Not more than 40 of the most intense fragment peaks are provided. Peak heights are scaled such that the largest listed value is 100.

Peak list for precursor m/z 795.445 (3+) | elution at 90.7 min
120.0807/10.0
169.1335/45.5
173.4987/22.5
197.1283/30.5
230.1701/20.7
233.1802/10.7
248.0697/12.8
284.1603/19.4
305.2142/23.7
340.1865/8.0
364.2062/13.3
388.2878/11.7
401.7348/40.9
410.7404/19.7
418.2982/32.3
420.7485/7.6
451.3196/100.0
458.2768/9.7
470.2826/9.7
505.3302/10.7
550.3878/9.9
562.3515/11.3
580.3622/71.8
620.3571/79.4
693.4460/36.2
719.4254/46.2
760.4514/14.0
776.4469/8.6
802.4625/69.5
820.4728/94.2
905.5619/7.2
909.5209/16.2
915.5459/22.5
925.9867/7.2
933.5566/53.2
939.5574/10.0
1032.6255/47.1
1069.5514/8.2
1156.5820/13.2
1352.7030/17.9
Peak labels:
m/z 451.3196: y1
m/z 580.3622: y2
m/z 693.4460: y3
m/z 909.5209: y5
m/z 1069.5514: y6
m/z 1156.5820: y7
m/z 1352.7030: y9
m/z 418.2982: b1
m/z 505.3302: b2
m/z 620.3571: b3
m/z 719.4254: b4
m/z 820.4728: b5
m/z 933.5566: b6
m/z 1032.6255: b7
m/z 562.3515: y2-H2O
m/z 802.4625: b5-H2O
m/z 915.5459: b6-H2O
m/z 905.5619: a6
m/z 169.1335: int VP-CO
m/z 197.1283: int VP
m/z 248.0697: int SC[+57.0215]
m/z 284.1603: int PVS
m/z 305.2142: tag ion
ID: [+304.2071]-LSDVTLVPVSC[+57.0215]SELEK[+304.2071] (99%)
Mods: a TMTpro tag on the N-terminus, carbamidomethylation on C11 and a TMTpro tag on K16
Formula: C92[13C]14H180N20[15N]4O34S
Calculated mass: 2383.3166 Da
Intensity explained: 79%
Cleavages seen: 13 of 15
Protein: Putative hydrolase DDAH2 (Ddah2, Q6MG60)
Observed mass: 2383.313 Da
Stretches of unproven order: P8-V9, S12-E13

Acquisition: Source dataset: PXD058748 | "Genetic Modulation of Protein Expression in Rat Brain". The sample was prepared from Rattus norvegicus. The sample: material: whole brain. Enzymatic digestion was performed using trypsin. Instrument: Orbitrap Fusion (fragmentation by HCD).